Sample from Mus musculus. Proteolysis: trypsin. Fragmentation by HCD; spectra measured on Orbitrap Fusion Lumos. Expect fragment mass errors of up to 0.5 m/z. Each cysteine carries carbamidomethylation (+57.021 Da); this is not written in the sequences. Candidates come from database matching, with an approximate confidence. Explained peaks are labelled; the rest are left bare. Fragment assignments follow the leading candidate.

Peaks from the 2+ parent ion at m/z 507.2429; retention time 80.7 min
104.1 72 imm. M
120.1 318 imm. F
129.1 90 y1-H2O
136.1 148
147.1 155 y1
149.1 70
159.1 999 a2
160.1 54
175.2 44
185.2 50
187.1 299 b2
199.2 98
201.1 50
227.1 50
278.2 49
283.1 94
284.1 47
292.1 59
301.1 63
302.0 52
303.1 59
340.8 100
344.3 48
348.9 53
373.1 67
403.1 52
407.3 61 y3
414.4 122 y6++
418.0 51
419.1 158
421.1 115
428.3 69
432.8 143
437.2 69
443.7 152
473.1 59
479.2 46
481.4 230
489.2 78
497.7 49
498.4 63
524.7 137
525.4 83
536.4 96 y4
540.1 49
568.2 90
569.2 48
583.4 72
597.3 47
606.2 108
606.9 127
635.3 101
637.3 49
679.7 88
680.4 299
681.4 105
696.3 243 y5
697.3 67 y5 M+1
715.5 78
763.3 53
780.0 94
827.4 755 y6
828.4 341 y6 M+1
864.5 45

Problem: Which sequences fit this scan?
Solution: SVMCEFLK (good, 95%)

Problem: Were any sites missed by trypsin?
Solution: There are none.